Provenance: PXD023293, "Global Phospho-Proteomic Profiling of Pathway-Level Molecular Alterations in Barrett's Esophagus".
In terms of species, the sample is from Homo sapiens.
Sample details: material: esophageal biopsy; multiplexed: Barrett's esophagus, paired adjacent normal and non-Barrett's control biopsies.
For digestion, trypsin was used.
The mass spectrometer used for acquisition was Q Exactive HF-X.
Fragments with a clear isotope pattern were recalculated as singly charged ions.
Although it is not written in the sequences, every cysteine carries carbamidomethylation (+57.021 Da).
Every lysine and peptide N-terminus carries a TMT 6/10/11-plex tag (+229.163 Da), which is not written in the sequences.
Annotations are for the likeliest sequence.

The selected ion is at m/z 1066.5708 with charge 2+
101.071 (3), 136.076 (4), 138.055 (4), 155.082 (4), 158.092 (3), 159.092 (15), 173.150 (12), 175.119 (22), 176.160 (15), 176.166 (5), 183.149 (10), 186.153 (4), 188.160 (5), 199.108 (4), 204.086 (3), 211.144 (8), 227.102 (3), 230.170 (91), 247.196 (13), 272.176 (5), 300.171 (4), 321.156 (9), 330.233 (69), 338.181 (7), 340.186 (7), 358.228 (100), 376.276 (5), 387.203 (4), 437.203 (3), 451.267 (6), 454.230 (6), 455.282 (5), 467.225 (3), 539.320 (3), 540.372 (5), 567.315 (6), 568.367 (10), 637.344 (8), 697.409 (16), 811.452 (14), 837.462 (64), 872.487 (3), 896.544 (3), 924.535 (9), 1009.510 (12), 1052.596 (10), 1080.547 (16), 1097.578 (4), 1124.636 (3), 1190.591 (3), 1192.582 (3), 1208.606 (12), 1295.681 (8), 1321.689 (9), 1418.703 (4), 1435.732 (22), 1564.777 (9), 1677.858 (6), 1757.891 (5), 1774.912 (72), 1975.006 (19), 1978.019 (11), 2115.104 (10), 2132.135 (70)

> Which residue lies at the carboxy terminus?
R (arginine).

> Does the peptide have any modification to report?
Modifications to report: none.

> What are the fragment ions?
- y1, 175.119
- y2, 338.181
- y3, 451.267
- y4, 637.344
- y6, 837.462
- y8, 1009.510
- y9, 1080.547
- y10, 1208.606
- y11, 1321.689
- y12, 1435.732
- y13, 1564.777
- y14, 1677.858
- y15, 1774.912
- b1, 358.228
- b2, 455.282
- b3, 568.367
- b4, 697.409
- b5, 811.452
- b6, 924.535
- b7, 1052.596
- b10, 1295.681
- y1-NH3, 158.092
- y2-NH3, 321.156
- y10-H2O, 1190.591
- y12-NH3, 1418.703
- y15-NH3, 1757.891
- a1, 330.233
- a3, 540.372
- a6, 896.544
- precursor, 2132.135
- int. PL-CO, 183.149
- int. PL, 211.144
- int. IW-CO, 272.176
- int. IW, 300.171
- int. PLE, 340.186
- int. SIW, 387.203
- int. PLEN, 454.230
- int. PLENL, 567.315
- immonium Q, 101.071
- immonium Y, 136.076
- immonium W, 159.092
- whole tag, 230.170

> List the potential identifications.
#1 QPLENLQAGDSIWIYR (confidence 0.99)

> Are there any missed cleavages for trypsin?
Missed cleavages: none.